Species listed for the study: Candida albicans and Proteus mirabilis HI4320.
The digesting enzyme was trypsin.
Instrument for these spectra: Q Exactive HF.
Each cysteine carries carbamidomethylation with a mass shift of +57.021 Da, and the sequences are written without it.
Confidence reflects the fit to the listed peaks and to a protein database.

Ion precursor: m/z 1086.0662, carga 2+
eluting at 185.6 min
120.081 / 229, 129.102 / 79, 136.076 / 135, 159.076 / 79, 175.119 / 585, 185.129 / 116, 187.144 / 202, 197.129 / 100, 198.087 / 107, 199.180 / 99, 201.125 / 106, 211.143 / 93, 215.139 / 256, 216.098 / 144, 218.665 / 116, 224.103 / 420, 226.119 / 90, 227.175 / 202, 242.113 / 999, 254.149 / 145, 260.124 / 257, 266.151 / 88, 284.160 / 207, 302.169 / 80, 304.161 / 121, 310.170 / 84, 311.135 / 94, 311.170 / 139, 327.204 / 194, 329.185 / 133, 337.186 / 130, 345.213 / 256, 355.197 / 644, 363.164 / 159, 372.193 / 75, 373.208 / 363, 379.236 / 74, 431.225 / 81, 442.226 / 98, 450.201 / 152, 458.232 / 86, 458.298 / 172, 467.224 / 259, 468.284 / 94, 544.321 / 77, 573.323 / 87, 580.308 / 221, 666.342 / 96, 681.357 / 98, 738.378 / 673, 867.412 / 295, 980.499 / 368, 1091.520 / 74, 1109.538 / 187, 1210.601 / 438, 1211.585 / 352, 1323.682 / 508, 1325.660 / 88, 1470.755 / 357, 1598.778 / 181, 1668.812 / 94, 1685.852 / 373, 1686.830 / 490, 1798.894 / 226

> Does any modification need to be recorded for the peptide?
Negative.

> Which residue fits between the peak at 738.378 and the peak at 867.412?
That is a gap of 129.034, so it matches glutamate (E) (residue mass 129.043).

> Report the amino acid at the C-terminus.
Arginine (R).

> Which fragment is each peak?
imm(F): 120.081
imm(Y): 136.076
b2: 159.076
y1: 175.119
internal TL-CO: 187.144
internal TL-H2O: 197.129
internal SQ-H2O: 198.087
internal LL-CO: 199.180
internal LS: 201.125
internal TL: 215.139
internal SQ: 216.098
internal LL: 227.175
b3-H2O: 242.113
b3: 260.124
internal STL-H2O: 284.160
internal STL: 302.169
y2: 304.161
a4: 345.213
b4-H2O: 355.197
internal SQF: 363.164
b4: 373.208
y3-NH3: 450.201
y3: 467.224
b5-H2O: 468.284
b6: 573.323
y4: 580.308
y5: 681.357
y6: 738.378
y7: 867.412
y8: 980.499
y9-H2O: 1091.520
y9: 1109.538
y10: 1210.601
y11: 1323.682
y12: 1470.755
y14-NH3: 1668.812
y14: 1685.852
y15: 1798.894

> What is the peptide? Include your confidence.
ASTLLSQFLTELEGTLYER, 0.99

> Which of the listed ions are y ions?
y1, y2, y3, y4, y5, y6, y7, y8, y9, y10, y11, y12, y14 and y15.

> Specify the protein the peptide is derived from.
Type VI secretion system baseplate subunit TssK (PMI0742, B4ET54, Proteus mirabilis), residues 198 to 216.

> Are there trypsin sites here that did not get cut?
No, none.

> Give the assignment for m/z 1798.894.
Assignment for m/z 1798.894: y15, i.e. the last 15 residues (LSQFLTELEGTLYER), charge 1+.